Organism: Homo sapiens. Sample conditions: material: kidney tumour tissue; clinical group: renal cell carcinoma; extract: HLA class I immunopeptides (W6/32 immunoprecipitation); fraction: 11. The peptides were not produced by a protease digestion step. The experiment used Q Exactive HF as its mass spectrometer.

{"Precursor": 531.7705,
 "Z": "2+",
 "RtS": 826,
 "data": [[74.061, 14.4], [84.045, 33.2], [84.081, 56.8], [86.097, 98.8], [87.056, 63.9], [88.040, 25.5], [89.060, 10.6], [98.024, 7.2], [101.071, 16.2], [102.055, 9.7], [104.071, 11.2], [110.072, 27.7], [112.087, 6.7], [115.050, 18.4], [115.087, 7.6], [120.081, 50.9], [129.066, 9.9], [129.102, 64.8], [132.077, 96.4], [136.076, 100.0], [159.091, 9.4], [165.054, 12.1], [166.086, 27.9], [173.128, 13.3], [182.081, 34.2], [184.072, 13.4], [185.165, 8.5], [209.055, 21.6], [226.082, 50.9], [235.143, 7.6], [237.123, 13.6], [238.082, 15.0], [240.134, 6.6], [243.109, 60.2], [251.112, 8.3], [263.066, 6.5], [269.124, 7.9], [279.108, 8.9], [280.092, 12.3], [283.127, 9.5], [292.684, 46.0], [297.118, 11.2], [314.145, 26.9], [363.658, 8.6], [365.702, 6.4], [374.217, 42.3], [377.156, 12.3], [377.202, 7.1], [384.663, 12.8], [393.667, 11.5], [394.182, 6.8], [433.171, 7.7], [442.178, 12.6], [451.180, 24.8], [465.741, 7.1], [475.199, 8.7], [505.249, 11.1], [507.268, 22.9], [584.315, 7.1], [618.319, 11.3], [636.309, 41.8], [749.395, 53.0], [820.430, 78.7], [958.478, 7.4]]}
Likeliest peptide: NQAIERNAF
Assignment confidence: very high, 99%
Modifications: none; Share of listed intensity explained: 43%; Cleavages seen: 6 of 8; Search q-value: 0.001; Precursor neutral mass: 1061.526 Da
Interpreted peaks:
m/z 84.045: imm(E-H2O)
m/z 86.097: imm(L/I)
m/z 87.056: a1
m/z 101.071: imm(Q)
m/z 102.055: imm(E)
m/z 112.087: imm(R-NH3)
m/z 120.081: imm(F)
m/z 166.086: y1
m/z 226.082: b2-NH3
m/z 237.123: y2
m/z 243.109: b2
m/z 297.118: b3-NH3
m/z 314.145: b3
m/z 465.741: y8-H2O^2
m/z 507.268: y4
m/z 636.309: y5
m/z 749.395: y6
m/z 820.430: y7